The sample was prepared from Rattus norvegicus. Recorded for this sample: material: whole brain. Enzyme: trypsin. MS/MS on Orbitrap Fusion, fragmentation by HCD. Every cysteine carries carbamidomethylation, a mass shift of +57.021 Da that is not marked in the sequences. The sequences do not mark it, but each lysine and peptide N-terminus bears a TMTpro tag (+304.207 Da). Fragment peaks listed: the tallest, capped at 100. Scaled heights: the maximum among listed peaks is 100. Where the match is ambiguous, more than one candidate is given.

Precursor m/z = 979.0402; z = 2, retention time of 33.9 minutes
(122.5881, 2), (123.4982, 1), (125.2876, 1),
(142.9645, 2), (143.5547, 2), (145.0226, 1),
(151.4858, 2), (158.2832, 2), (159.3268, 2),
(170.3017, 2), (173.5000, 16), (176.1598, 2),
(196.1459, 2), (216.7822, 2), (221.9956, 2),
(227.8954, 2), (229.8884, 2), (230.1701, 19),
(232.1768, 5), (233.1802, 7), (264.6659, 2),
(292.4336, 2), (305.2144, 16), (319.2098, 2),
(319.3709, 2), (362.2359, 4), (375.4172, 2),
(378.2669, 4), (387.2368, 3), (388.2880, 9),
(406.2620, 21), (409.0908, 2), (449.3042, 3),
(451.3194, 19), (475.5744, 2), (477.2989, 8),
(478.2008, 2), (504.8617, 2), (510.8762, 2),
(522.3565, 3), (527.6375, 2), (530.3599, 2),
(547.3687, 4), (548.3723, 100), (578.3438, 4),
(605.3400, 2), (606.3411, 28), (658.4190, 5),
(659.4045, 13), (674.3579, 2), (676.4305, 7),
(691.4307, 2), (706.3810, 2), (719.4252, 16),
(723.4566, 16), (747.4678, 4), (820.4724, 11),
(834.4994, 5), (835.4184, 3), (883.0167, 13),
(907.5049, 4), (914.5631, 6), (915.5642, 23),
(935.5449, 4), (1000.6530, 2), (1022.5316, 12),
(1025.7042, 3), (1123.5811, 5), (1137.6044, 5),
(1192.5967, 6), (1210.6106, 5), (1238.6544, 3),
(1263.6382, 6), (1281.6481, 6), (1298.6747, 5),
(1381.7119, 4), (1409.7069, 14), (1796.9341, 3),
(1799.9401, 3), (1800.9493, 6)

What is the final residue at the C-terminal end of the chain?
That is lysine (K).

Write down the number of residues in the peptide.
13 residues long.

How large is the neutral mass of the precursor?
By the relation M = (m/z − 1.00728) × 2, M is 1956.066 Da.

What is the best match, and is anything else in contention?
TAELTSDTSAQPK
Chance of being right: 99%
Competing matches: n/a

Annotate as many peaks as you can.
| m/z | ion |
|---|---|
| 451.32 | y1 +K |
| 548.37 | y2 +P |
| 676.43 | y3 +Q |
| 747.47 | y4 +A |
| 834.50 | y5 +S |
| 935.54 | y6 +T |
| 1137.60 | y8 +SD |
| 1238.65 | y9 +T |
| 406.26 | b1 +T |
| 477.30 | b2 +A |
| 606.34 | b3 +E |
| 719.43 | b4 +L |
| 820.47 | b5 +T |
| 907.50 | b6 +S |
| 1022.53 | b7 +D |
| 1123.58 | b8 +T |
| 1210.61 | b9 +S |
| 1281.65 | b10 +A |
| 1409.71 | b11 +Q |
| 530.36 | y2-H2O |
| 658.42 | y3-H2O |
| 659.40 | y3-NH3 |
| 1192.60 | b9-H2O |
| 1263.64 | b10-H2O |
| 378.27 | a1 |
| 449.30 | a2 |
| 578.34 | a3 |
| 691.43 | a4 |
| 1381.71 | a11 |
| 305.21 | tag ion |

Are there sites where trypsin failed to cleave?
No missed sites.

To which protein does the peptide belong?
Zinc finger CCCH-type containing 4 (Zc3h4, A0A8I6G746), residues 1162 to 1174; it is shared, with other genes numbering 1.